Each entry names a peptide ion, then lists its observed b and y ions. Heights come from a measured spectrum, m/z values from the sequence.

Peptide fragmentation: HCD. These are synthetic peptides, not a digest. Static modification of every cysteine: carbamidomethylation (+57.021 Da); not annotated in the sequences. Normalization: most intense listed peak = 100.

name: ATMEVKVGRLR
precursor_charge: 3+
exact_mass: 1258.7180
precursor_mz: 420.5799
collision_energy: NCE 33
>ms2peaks
173.092 : 11 <b2>,
175.119 : 37 <y1>,
288.203 : 4 <y2>,
300.701 : 4 <y5^2>,
364.748 : 19 <y6^2>,
414.282 : 53 <y7^2>,
444.304 : 2 <y3>,
478.804 : 78 <y8^2>,
544.324 : 100 <y9^2>,
594.848 : 32 <y10^2>,
728.489 : 5 <y6>,
827.557 : 2 <y7>

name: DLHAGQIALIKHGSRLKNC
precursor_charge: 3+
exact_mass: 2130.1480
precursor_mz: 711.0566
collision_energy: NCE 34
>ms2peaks
179.048 : 78 <y1>,
229.118 : 11 <b2>,
293.091 : 12 <y2>,
311.651 : 3 <b6^2>,
366.177 : 100 <b3>,
368.193 : 4 <b7^2>,
403.711 : 5 <b8^2>,
421.186 : 7 <y3>,
437.214 : 26 <b4>,
486.246 : 69 <y8^2>,
494.236 : 9 <b5>,
534.270 : 5 <y4>,
550.293 : 20 <y9^2>,
606.835 : 8 <y10^2>,
622.294 : 27 <b6>,
663.377 : 10 <y11^2>,
690.372 : 5 <y5>,
698.896 : 9 <y12^2>,
735.378 : 19 <b7>,
755.438 : 9 <y13^2>,
777.404 : 8 <y6>,
806.416 : 28 <b8>,
834.425 : 67 <y7>,
847.978 : 42 <y15^2>,
883.496 : 51 <y16^2>,
919.500 : 17 <b9>,
952.026 : 6 <y17^2>,
971.484 : 72 <y8>,
1032.584 : 5 <b10>,
1099.579 : 33 <y9>,
1212.663 : 12 <y10>,
1325.747 : 4 <y11>

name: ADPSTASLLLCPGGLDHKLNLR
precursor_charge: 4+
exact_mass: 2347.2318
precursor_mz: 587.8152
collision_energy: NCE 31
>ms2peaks
175.119 : 2 <y1>,
187.071 : 8 <b2>,
288.203 : 1 <y2>,
299.175 : 1 <y7^3>,
390.746 : 6 <y6^2>,
402.246 : 2 <y3>,
407.235 : 11 <y11^3>,
448.259 : 1 <y7^2>,
460.579 : 7 <y12^3>,
472.204 : 1 <b5>,
504.801 : 1 <y8^2>,
515.330 : 4 <y4>,
533.312 : 4 <y9^2>,
535.968 : 1 <y14^3>,
543.241 : 1 <b6>,
561.823 : 10 <y10^2>,
610.349 : 100 <y11^2>,
630.273 : 2 <b7>,
643.425 : 3 <y5>,
690.364 : 31 <y12^2>,
721.397 : 4 <y20^3>,
743.357 : 5 <b8>,
746.906 : 15 <y13^2>,
780.484 : 5 <y6>,
803.448 : 5 <y14^2>,
856.441 : 5 <b9>,
859.990 : 1 <y15^2>,
895.511 : 2 <y7>,
903.506 : 2 <y16^2>,
939.025 : 1 <y17^2>,
969.525 : 1 <b10>,
989.549 : 1 <y18^2>,
1033.065 : 1 <y19^2>,
1065.616 : 1 <y9>,
1122.638 : 1 <y10>,
1219.691 : 4 <y11>,
1379.721 : 1 <y12>